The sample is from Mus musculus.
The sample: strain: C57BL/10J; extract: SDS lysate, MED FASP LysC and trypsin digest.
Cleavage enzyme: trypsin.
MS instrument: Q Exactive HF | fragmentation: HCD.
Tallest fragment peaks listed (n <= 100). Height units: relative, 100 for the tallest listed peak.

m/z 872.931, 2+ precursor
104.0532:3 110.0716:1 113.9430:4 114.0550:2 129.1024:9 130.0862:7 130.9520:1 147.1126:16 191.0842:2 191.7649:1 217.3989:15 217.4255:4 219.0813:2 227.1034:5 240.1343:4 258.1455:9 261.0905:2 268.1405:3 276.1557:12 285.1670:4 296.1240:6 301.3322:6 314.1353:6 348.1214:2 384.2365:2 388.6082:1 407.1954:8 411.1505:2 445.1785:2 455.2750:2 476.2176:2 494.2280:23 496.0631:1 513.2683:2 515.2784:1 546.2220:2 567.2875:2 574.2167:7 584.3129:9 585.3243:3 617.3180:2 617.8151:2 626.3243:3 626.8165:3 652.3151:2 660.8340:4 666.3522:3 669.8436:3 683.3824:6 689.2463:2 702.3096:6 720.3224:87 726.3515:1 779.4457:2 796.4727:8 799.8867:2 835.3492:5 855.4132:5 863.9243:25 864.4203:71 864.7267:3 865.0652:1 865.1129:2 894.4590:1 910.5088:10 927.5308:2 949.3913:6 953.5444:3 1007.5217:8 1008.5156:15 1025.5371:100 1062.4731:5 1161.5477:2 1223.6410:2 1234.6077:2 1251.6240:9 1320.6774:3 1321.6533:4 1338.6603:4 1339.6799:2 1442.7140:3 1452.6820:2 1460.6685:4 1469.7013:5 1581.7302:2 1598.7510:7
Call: QRVAEVLNDPESMEK
Posterior probability: 0.99
Modified residues: none
Molecular formula: C72H121N21O27S
Explained intensity: 87%
Protein: Kinesin light chain 1 (Klc1, O88447)
Location: 503-517
Stretches of unproven order: Q1-R2, P10-E11
Peak annotations:
ion	m/z
imm(M)	104.0532
y1-H2O	129.1024
y1-NH3	130.0862
y1	147.1126
internal-SM-CO	191.0842
internal-SM	219.0813
internal-PE	227.1034
y2-H2O	258.1455
internal-ME	261.0905
b2-NH3	268.1405
y2	276.1557
b2	285.1670
internal-PES-H2O	296.1240
internal-PES	314.1353
internal-ESM	348.1214
b3	384.2365
y3	407.1954
b4	455.2750
y4-H2O	476.2176
y4	494.2280
b9²⁺	513.2683
b5-NH3	567.2875
internal-PESME	574.2167
b5	584.3129
b11-H2O²⁺	617.3180
b11-NH3²⁺	617.8151
b11²⁺	626.3243
b12-H2O²⁺	660.8340
b6-NH3	666.3522
b12²⁺	669.8436
b6	683.3824
y6-H2O	702.3096
y6	720.3224
b13-H2O²⁺	726.3515
b7-NH3	779.4457
b7	796.4727
b14²⁺	799.8867
y7	835.3492
parent-H2O²⁺	863.9243
parent-NH3²⁺	864.4203
b8	910.5088
y8	949.3913
b9-H2O	1007.5217
b9-NH3	1008.5156
b9	1025.5371
y9	1062.4731
y10	1161.5477
a11	1223.6410
b11-NH3	1234.6077
b11	1251.6240
b12-NH3	1321.6533
b12	1338.6603
b13-NH3	1452.6820
b13	1469.7013
b14-NH3	1581.7302
b14	1598.7510